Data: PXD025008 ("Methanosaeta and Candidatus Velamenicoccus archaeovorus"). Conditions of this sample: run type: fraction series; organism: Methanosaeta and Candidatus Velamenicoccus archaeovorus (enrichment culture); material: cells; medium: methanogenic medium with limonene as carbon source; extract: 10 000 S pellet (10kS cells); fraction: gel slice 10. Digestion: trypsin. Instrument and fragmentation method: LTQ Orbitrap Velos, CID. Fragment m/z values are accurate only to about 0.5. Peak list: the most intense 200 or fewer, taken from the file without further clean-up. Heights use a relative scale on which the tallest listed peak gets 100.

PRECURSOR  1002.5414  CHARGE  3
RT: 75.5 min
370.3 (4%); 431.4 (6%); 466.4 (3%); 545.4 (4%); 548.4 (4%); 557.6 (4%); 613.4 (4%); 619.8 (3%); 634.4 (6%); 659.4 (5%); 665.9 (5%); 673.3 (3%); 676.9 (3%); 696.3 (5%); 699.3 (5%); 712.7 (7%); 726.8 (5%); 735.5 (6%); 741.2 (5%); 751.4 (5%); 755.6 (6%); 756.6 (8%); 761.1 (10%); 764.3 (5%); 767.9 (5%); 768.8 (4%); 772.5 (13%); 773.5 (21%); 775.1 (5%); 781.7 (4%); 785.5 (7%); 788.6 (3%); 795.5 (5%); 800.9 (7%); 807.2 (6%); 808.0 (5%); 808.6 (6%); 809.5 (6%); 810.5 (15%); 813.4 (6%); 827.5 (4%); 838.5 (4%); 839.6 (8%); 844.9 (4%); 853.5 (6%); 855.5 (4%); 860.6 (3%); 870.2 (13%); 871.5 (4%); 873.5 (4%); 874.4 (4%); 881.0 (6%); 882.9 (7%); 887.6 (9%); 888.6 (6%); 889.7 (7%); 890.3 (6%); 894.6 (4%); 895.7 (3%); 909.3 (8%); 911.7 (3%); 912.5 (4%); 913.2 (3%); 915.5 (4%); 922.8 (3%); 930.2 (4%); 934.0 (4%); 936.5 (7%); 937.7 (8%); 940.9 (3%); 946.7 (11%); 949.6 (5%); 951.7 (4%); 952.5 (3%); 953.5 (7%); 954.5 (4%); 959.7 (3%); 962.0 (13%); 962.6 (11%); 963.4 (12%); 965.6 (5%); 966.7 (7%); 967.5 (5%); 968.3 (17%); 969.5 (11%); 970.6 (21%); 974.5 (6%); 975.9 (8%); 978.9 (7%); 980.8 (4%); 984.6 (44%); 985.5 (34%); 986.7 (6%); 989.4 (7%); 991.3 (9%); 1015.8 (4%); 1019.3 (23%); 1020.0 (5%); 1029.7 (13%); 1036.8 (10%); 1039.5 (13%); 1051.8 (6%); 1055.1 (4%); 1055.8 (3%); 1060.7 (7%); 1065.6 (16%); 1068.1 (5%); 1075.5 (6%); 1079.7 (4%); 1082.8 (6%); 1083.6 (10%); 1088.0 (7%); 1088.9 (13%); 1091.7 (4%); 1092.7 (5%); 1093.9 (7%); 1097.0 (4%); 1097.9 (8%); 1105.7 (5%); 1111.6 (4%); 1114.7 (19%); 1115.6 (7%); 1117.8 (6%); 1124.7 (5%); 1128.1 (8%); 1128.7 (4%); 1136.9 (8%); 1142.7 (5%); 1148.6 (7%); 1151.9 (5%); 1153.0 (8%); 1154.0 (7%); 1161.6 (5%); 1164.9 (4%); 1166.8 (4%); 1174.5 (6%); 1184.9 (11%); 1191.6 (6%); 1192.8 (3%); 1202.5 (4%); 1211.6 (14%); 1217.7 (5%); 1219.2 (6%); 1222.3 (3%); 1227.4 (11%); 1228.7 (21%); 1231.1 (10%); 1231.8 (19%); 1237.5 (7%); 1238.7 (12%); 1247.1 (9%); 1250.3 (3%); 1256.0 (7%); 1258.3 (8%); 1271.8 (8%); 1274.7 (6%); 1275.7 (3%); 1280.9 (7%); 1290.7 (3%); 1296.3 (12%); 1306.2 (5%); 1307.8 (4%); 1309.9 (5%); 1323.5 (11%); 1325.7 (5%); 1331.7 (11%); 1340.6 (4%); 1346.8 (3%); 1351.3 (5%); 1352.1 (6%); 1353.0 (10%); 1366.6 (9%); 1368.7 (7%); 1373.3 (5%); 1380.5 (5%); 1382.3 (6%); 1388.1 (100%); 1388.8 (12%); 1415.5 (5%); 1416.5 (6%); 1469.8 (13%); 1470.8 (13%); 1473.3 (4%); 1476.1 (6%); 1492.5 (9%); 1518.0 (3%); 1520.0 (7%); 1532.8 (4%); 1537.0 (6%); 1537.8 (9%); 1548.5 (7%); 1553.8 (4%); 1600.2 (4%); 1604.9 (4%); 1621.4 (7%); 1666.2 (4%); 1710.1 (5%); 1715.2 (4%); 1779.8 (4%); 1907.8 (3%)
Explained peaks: [(1388.1, "b27(2+)"), (984.6, "y9-17"), (985.5, "y9-17 M+1"), (1019.3, "y19(2+)"), (1114.7, "y10"), (1065.6, "b11-18"), (810.5, "y15-18(2+)"), (1211.6, "y23(2+)"), (772.5, "y7"), (962.0, "y18(2+)"), (1470.8, "b15 M+1"), (1469.8, "b15"), (1331.7, "y26(2+)"), (946.7, "b19(2+)"), (1083.6, "b11"), (1231.1, "b24(2+)"), (887.6, "y8"), (1247.1, "y24(2+)"), (937.7, "b19-18(2+)"), (1368.7, "b14"), (1115.6, "y10 M+1"), (1537.0, "y14"), (888.6, "y8 M+1"), (545.4, "y5")]
Assignment: ELTGLADLGVNPGMTPVILINDQVELAGR
Match confidence: 99%
Elemental formula: C131H221N35O43S | Monoisotopic mass: 3004.5903 Da | Error: +4.0 ppm | Precursor neutral mass: 3004.602 Da | Order taken from the database: E1-T3, G4-L5, D7-V10, P12-M14, P16-L19, I20-N21, Q23-V24, E25-A27, G28-R29